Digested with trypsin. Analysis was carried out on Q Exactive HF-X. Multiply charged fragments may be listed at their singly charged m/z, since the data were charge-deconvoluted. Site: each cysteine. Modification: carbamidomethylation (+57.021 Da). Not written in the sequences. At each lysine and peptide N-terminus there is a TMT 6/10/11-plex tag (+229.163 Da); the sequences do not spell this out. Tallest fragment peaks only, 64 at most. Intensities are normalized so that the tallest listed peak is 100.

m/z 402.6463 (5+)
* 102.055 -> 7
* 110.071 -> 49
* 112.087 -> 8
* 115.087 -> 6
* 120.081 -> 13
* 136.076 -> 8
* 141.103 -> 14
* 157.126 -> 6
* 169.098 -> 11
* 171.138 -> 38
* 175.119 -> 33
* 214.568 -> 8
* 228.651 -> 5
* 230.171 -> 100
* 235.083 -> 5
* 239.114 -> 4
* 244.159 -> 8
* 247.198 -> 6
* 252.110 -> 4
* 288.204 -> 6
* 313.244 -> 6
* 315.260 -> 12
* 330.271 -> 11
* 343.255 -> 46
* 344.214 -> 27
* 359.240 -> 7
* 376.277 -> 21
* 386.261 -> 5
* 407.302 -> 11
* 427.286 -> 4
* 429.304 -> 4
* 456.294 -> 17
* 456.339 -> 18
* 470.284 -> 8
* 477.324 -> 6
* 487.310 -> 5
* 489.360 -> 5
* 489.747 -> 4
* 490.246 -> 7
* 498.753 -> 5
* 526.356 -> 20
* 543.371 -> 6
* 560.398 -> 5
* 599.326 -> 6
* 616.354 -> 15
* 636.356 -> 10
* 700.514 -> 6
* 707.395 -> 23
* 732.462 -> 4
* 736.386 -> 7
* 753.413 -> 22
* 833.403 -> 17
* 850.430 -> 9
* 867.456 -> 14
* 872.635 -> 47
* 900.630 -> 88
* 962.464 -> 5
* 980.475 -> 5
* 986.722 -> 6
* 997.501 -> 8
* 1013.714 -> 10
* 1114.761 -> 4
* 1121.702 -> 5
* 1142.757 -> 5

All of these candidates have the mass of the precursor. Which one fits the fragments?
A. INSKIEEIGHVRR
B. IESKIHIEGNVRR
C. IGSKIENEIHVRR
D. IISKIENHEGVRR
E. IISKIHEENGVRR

Option D, IISKIENHEGVRR. How many b and y ions match? 2 for A, 3 for B, 3 for C, 13 for D and 10 for E.

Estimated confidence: 99%
Fragment annotation:
* 230.171 = intact tag
* 900.630 = b4
* 110.071 = Imm-H
* 872.635 = a4
* 343.255 = b1
* 175.119 = y1
* 753.413 = y6
* 456.339 = b2
* 616.354 = y5
* 867.456 = y7
* 315.260 = a1
* 1013.714 = b5
* 850.430 = y7-17
* 244.159 = y4^2
* 112.087 = Imm-R-17
* 470.284 = y4-17
* 736.386 = y6-17
* 102.055 = Imm-E
* 599.326 = y5-17
* 543.371 = b3
* 1142.757 = b6
* 498.753 = y8^2
* 487.310 = y4
* 489.747 = y8-18^2
* 1114.761 = a6
* 252.110 = internal NH